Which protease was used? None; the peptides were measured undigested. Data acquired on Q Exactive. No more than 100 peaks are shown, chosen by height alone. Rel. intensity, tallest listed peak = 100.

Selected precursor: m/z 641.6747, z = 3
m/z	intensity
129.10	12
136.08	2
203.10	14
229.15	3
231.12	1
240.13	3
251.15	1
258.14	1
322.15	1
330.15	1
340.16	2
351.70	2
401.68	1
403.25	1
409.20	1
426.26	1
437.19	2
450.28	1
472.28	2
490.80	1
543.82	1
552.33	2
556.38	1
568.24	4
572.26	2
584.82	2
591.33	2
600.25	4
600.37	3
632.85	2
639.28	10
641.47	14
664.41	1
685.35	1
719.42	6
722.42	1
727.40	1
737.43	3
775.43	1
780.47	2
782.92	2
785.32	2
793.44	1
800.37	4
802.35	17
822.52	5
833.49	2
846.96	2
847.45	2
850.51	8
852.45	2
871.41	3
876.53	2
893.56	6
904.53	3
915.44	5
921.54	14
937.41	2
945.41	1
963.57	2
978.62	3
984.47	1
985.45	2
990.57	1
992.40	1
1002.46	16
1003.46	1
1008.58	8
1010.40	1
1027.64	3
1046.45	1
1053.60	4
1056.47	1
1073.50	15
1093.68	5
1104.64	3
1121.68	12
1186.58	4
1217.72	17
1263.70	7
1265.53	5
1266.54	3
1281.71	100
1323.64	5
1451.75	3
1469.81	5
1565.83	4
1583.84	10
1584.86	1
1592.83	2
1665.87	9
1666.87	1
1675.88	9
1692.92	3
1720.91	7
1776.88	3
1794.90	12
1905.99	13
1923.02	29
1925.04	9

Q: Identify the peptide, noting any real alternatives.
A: KETLKHLASLYANNHPS
ID confidence: 0.99

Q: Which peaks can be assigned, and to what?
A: 802.35 -> y_7, 1002.46 -> y_9, 1073.50 -> y_10, 203.10 -> y_2, 921.54 -> b_8, 1794.90 -> y_16, 1583.84 -> b_14, 639.28 -> y_6, 1665.87 -> y_15, 850.51 -> b_7, 1008.58 -> b_9, 1720.91 -> b_15, 719.42 -> b_6-H2O, 893.56 -> a_8, 1323.64 -> y_12, 822.52 -> a_7, 915.44 -> y_8, 1469.81 -> b_13, 1565.83 -> b_14-H2O, 568.24 -> y_5, 1186.58 -> y_11, 737.43 -> b_6, 600.37 -> b_5, 240.13 -> b_2-H2O, 904.53 -> b_8-NH3, 1104.64 -> b_10-NH3, 1451.75 -> y_13, 1692.92 -> a_15, 785.32 -> y_7-NH3, 437.19 -> internal ANNH, 340.16 -> y_3, 552.33 -> b_10-H2O++, 852.45 -> b_15-NH3++, 833.49 -> b_7-NH3, 472.28 -> b_4, 136.08 -> immonium Y, 782.92 -> y_14++, 450.28 -> internal KHLA, 990.57 -> b_9-H2O, 1056.47 -> y_10-NH3, 1003.46 -> y_9 iso1, 1666.87 -> y_15 iso1, 401.68 -> y_7++, 251.15 -> internal HL, 258.14 -> b_2, 322.15 -> y_3-H2O